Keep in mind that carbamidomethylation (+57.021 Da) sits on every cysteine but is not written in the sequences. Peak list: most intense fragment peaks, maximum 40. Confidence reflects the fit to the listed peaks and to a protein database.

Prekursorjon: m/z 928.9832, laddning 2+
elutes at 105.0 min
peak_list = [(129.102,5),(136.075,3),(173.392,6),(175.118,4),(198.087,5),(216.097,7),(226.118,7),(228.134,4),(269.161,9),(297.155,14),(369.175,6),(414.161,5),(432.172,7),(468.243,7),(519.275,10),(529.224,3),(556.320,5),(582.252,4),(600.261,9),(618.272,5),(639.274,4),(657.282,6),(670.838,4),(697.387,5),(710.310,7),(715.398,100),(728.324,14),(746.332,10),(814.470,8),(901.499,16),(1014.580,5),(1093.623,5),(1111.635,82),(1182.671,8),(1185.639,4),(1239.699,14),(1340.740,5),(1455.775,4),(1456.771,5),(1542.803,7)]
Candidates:
#1 GASVSDTGAPISVPVGDVTK 99%
Elemental formula: C79H133N21O30; Theoretical neutral mass: 1855.9527 Da; Share of listed intensity explained: 85%; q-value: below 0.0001; Order not fixed by the main ion series: G1-S3, P14-V15, G16-K20
Ion assignments: y7 (715.398); y11 (1111.635); y9 (901.499); y13 (1239.699); b4-H2O (297.155); b9-H2O (728.324); y5 (519.275); b9 (746.332); b7-H2O (600.261); y8 (814.470); y12 (1182.671); y16 (1542.803); PVGDV internal (468.243); b3 (216.097); GAP internal (226.118); b8-H2O (657.282); PVGD internal (369.175); b3-H2O (198.087); y14 (1340.740); y1-H2O (129.102); y11-H2O (1093.623); y15 M+1 (1456.771); b7 (618.272); y11 2+ (556.320); y7-H2O (697.387); y10 (1014.580); y15 (1455.775)

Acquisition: The sample: organism: human gut microbiota; material: fecal microbes (stool). Enzyme used for proteolysis: trypsin. Acquired on Orbitrap Fusion with HCD.